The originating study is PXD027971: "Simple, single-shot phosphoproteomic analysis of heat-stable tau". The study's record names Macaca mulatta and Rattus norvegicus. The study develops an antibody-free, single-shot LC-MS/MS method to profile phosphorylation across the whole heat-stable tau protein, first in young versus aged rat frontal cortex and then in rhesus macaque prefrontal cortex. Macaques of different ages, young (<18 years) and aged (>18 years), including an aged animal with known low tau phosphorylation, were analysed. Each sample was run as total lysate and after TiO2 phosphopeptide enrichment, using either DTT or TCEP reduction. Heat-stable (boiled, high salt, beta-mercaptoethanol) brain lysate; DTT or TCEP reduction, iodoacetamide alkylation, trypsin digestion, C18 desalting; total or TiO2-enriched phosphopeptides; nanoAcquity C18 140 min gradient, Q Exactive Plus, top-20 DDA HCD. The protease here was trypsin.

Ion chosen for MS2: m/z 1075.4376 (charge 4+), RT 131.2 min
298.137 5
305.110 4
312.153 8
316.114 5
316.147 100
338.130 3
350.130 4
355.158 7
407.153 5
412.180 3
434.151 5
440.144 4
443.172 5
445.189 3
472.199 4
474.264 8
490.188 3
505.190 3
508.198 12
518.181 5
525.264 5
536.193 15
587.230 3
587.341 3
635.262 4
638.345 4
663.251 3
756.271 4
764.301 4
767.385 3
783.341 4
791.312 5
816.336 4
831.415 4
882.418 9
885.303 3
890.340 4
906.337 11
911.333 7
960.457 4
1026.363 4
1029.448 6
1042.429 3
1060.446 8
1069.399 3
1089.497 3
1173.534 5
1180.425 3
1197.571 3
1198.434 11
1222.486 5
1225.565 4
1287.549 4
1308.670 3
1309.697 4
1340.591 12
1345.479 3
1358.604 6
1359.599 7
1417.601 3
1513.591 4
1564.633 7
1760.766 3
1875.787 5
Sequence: GEEGYPQEGILEDM[+15.9949]PVDPSSEAYEM[+15.9949]PSEEGYQDYEPEA, probability 0.90
Modified residues: oxidation on M14 and oxidation on M25
Chemical formula: C183H260N40O76S2
Theoretical neutral mass: 4297.7151 Da
Bonds covered: 12 of 37
From protein: Alpha-synuclein (Snca, P37377)
Organism: Rattus norvegicus
Observed mass: 4297.721 Da
Stretches of unproven order: G1-E3, G4-Y5, P6-E8, G9-I10, E12-D13, P15-V16, P18-M25, P26-Y34, P36-A38
What each peak is:
316.147 y3
536.193 b5
508.198 a5
1060.446 b10
312.153 internal PVD
1564.633 b14
355.158 internal PQE
298.137 y3-H2O
443.172 internal PSEE
1173.534 b11
525.264 internal PQEGI
518.181 b5-H2O
316.114 b3
407.153 internal YQD
1875.787 b17
890.340 b8
635.262 internal PSSEAY
350.130 internal EGY
1513.591 y13
440.144 internal YEM[+15.9949]
638.345 internal PQEGIL
472.199 internal PSSEA
445.189 y4
1042.429 b10-H2O
412.180 internal PQEG
505.190 internal LEDM[+15.9949]
1760.766 b16
1417.601 b13